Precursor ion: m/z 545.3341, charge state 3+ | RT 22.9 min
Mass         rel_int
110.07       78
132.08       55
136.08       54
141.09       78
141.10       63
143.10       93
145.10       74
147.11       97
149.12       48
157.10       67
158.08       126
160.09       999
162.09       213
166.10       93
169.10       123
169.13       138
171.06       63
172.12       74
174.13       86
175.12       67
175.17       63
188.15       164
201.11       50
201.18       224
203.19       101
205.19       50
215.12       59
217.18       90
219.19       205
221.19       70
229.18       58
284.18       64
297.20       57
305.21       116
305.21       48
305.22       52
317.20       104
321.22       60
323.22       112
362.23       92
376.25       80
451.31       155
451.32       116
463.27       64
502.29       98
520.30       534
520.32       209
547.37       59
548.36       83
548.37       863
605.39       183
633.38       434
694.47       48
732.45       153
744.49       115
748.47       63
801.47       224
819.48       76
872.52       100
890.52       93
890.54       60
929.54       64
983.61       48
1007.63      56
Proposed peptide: [iTRAQ8plex]-GTGIVSAPVPK[iTRAQ8plex] 90%
Modified residues: an iTRAQ 8-plex tag on the N-terminus and an iTRAQ 8-plex tag on K11
Calculated monoisotopic mass: 1633.0024 Da
Precursor mass error: -13.4 ppm
Explained intensity: 38%
Protein match: Small ribosomal subunit protein uS5 (Rps2, P25444)
Location: 201-211
Protein's organism: Mus musculus
Marked peaks: 451.32 y1; 548.37 y2; 744.49 y4; 362.23 b1; 463.27 b2; 520.30 b3; 633.38 b4; 732.45 b5; 819.48 b6; 890.52 b7; 983.61 y7-H2O; 502.29 b3-H2O; 801.47 b6-H2O; 872.52 b7-H2O; 605.39 a4

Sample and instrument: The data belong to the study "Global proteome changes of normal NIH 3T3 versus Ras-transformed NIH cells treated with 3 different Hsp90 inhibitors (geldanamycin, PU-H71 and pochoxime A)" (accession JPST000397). Species: Mus musculus. The sample: material: cultured fibroblast cells; time: 24 h treatment; medium: DMEM with 10% fetal bovine serum; mixed in run: normal NIH-3T3 and Ras-transformed NIH-3T3 cells treated with vehicle (DMSO), geldanamycin, PU-H71 or pochoxime A. Digest: trypsin. For these measurements the instrument was TripleTOF 5600.